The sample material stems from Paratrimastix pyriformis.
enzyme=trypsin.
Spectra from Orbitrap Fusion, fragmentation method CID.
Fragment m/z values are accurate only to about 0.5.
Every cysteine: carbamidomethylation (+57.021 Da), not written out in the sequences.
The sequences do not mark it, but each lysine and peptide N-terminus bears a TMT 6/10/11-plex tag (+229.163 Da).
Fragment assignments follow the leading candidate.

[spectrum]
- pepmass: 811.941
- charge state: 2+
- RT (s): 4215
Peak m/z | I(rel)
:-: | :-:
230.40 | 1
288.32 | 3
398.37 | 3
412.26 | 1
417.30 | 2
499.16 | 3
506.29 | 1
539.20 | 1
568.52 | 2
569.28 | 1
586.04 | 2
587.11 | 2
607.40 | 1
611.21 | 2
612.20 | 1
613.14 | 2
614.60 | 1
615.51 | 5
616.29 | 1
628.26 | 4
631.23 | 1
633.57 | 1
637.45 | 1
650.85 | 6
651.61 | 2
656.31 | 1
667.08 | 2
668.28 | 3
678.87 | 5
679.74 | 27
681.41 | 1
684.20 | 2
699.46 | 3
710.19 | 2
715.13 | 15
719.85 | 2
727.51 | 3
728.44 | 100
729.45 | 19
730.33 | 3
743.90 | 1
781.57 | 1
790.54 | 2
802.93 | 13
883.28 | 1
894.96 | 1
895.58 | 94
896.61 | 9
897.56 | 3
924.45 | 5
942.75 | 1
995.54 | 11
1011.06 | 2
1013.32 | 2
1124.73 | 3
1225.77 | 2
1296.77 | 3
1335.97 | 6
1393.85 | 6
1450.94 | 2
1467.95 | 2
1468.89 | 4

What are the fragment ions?
288.32 (y2) | 628.26 (y5) | 699.46 (y6) | 895.58 (y8) | 1124.73 (y10) | 1225.77 (y11) | 1296.77 (y12) | 398.37 (b2) | 499.16 (b3) | 728.44 (b5) | 924.45 (b7) | 995.54 (b8) | 1335.97 (b11) | 802.93 (p-H2O^2+) | 729.45 (b5 isotope) | 896.61 (y8 isotope)

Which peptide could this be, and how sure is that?
* PATNDPVAPNEIR 99%

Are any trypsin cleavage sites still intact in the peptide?
None were missed.